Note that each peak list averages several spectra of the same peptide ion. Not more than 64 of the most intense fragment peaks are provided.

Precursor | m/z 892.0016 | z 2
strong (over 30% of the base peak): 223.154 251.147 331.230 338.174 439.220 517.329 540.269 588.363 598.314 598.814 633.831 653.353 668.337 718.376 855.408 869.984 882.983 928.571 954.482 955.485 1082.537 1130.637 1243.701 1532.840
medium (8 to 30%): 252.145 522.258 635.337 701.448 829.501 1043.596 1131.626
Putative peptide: HLSTTLSDVQIASVLAK
Certainty: 99%
Could also be: none close
Elemental formula: C78H135N21O26; Theoretical neutral mass: 1781.9887 Da; Matched intensity: 92%; Bonds covered: 12 of 16; Order not shown by the fragments: H1-L2, S13-V14, L15-K17
Fragment annotation: a2 223.15, b2 251.15, y3 331.23, b3 338.17, b4 439.22, y5 517.33, b5-H2O 522.26, b5 540.27, y6 588.36, b11++ 598.31, b12++ 633.83, b6-H2O 635.34, b6 653.35, b13-H2O++ 668.34, y7 701.45, b14-NH3++ 718.38, y8 829.50, b8 855.41, prec-H2O++ 882.98, y9 928.57, b9 954.48, b9 isotope 955.49, y10 1043.60, b10 1082.54, y11 1130.64, y11 isotope 1131.63, y12 1243.70, y15 1532.84

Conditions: The analysed material came from Zea mays. The method of fragmentation was CID.